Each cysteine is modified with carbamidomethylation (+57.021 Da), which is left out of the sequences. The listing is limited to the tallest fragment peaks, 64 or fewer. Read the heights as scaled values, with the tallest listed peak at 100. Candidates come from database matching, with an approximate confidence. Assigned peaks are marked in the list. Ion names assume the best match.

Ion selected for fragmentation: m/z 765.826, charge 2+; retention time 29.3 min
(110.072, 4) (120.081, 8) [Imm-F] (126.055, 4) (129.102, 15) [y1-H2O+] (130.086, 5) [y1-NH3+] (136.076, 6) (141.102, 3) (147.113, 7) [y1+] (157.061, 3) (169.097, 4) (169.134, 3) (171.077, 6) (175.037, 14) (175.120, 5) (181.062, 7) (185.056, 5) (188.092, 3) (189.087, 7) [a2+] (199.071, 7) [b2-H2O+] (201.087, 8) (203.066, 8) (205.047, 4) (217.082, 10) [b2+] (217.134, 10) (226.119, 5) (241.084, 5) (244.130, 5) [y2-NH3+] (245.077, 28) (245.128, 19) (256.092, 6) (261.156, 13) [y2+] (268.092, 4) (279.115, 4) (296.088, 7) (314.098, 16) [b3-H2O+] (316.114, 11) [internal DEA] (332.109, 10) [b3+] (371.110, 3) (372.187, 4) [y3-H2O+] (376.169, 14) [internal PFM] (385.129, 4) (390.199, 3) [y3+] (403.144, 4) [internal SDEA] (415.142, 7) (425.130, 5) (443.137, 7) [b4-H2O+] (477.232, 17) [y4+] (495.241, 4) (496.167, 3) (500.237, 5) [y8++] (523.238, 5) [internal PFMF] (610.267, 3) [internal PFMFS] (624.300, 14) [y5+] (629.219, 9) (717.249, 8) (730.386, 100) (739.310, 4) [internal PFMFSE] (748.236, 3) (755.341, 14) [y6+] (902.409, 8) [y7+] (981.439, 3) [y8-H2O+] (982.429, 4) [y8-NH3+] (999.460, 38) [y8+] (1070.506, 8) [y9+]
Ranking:
#1 ESDEAPFMFSENK 0.99
Modifications: none; Elemental formula: C66H95N15O25S; Bond coverage: 11 of 12; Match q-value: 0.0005; Neutral mass: 1529.637 Da

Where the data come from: Sample species: Plasmodium falciparum D10. Conditions of this sample: strain: D10; material: asexual erythrocytic stage parasites (saponin-isolated); treatment: anti-HA immunoprecipitation; medium: RPMI1640-albumax in human erythrocytes; time: asynchronous culture; extract: anti-HA immunoprecipitate, in-gel trypsin digest. The digest was prepared with trypsin. The spectra come from Q Exactive HF, and fragmentation was by HCD.